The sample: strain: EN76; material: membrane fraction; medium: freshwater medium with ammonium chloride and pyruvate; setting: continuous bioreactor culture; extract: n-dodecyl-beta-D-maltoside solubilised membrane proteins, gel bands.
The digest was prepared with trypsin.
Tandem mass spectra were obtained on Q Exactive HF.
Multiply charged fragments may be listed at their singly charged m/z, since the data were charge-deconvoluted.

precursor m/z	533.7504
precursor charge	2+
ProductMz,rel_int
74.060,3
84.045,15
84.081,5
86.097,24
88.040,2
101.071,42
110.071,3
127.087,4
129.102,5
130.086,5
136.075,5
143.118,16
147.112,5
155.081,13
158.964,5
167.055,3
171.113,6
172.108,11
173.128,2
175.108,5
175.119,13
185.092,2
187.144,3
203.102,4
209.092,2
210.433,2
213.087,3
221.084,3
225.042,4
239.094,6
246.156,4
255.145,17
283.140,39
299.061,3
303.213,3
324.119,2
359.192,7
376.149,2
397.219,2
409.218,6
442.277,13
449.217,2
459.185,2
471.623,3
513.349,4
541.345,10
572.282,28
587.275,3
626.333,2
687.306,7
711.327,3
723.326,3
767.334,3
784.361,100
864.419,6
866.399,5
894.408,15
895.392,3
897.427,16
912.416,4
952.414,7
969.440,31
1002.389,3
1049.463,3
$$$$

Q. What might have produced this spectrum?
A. PGQPDYYAR
Posterior probability: 0.99

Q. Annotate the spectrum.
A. y1 = 175.119, y2 = 246.156, y3 = 409.218, y4 = 572.282, y5 = 687.306, y6 = 784.361, y7 = 912.416, y8 = 969.440, b2 = 155.081, b3 = 283.140, y6-NH3 = 767.334, y7-H2O = 894.408, y7-NH3 = 895.392, y8-NH3 = 952.414, a2 = 127.087, a3 = 255.145, internal PD-CO = 185.092, internal PD = 213.087, internal PDY = 376.149, imm Q-NH3 = 84.045, imm D = 88.040, imm Q = 101.071, imm Y = 136.075

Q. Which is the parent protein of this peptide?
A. DUF373 family protein (NVIE_017130, A0A060HR39), residues 2 to 10.

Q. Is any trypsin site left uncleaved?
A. No.

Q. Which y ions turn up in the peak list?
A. y1, y2, y3, y4, y5, y6, y7 and y8.